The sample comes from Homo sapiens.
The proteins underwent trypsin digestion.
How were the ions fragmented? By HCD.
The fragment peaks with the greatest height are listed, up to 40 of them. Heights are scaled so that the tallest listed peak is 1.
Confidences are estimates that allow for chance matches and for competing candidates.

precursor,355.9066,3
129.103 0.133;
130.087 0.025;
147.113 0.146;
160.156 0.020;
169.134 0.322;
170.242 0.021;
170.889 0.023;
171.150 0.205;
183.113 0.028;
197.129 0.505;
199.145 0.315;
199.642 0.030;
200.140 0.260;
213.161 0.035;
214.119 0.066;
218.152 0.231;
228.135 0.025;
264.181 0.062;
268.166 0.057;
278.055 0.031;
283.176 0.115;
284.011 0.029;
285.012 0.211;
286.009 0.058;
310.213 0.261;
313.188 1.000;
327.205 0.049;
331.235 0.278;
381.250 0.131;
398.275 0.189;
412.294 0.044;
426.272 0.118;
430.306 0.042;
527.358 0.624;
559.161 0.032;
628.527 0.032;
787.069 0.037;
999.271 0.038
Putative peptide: VVNIIPVIAK
ID confidence: high, 99%
Competing matches: n/a
Molecular formula: C51H92N12O12; Mass error: +2.1 ppm; Stretches of unproven order: none
Assignments: y1+ = 147.113 | y2+ = 218.152 | y3+ = 331.235 | y4+ = 430.306 | y5+ = 527.358 | y5++ = 264.181 | b2+ = 199.145 | b3+ = 313.188 | b4+ = 426.272 | y1-H2O+ = 129.103 | y1-NH3+ = 130.087 | y2-H2O+ = 200.140 | y4-H2O+ = 412.294 | a2+ = 171.150 | a4+ = 398.275 | int PV-CO = 169.134 | int PV = 197.129 | int VI = 213.161 | int VN = 214.119 | int NI = 228.135 | int IPV = 310.213 | int VNI = 327.205 | int PVIA = 381.250